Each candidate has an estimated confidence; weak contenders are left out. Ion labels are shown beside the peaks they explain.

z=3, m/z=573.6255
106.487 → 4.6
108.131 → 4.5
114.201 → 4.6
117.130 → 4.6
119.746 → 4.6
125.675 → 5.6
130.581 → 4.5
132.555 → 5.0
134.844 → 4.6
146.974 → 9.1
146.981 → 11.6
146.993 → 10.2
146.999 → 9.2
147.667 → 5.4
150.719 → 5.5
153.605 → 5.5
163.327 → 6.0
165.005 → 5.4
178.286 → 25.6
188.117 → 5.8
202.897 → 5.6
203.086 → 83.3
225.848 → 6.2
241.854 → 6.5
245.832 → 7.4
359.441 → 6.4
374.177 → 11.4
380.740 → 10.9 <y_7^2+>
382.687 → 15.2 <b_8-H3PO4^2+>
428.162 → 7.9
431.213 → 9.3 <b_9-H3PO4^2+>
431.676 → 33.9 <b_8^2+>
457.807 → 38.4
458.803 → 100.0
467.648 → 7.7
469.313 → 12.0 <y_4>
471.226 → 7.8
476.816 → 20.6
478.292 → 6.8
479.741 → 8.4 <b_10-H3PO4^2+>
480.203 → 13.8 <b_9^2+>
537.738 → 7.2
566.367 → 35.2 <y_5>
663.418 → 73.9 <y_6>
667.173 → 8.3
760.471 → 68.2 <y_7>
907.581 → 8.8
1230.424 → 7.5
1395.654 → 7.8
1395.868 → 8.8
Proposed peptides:
#1 S[Phospho]NSGNKPPPPPPPPKK, 0.85
#2 SNS[Phospho]GNKPPPPPPPPKK, 0.05
Positional isomers that this scan does not fully resolve.
Molecular formula: C74H120N21O24P
Monoisotopic mass: 1717.8553 Da
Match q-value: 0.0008
Neutral mass: 1717.855 Da
Stretches of unproven order: S1-P8, P13-K16

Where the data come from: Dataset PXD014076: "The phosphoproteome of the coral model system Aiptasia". organism=Exaiptasia diaphana. Sample conditions: material: whole anemones; extract: TiO2 phosphopeptide enrichment after high pH fractionation. Proteolysis was carried out with trypsin. Processing: isotope clusters collapsed and converted to charge 1; other peaks left as measured.